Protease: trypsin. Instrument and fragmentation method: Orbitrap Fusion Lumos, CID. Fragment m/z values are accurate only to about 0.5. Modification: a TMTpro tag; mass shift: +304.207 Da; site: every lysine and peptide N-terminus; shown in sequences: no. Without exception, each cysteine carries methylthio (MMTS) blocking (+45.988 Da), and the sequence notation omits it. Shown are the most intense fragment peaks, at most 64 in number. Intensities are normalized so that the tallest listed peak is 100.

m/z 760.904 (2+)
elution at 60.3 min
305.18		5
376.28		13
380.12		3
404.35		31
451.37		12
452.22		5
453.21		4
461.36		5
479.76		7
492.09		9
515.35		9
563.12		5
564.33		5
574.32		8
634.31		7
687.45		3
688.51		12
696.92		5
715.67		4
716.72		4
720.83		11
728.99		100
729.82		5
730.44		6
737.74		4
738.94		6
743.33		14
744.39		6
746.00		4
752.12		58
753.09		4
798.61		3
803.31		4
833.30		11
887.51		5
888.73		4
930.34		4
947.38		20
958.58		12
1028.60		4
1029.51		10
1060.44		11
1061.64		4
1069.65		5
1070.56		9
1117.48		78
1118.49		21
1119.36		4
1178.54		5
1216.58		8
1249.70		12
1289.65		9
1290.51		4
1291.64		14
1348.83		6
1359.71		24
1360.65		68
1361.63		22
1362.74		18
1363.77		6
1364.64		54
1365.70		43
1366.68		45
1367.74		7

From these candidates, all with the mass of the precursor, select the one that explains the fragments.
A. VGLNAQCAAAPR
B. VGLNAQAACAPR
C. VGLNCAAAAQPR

VGLNAQAACAPR, listed as B. Tally of matched b and y ions: 12 for A, 16 for B and 9 for C.

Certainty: 0.99
Peak labels: {"1117.48": "y11", "752.12": "parent-H2O++", "404.35": "b1", "1118.49": "y11 M+1", "947.38": "y9", "376.28": "a1", "1249.70": "b10", "958.58": "b7", "688.51": "b4", "833.30": "y8", "1060.44": "y10", "1029.51": "b8", "492.09": "y4", "574.32": "b3", "634.31": "y6", "563.12": "y5", "887.51": "b6", "461.36": "b2", "1178.54": "b9", "930.34": "y9-NH3"}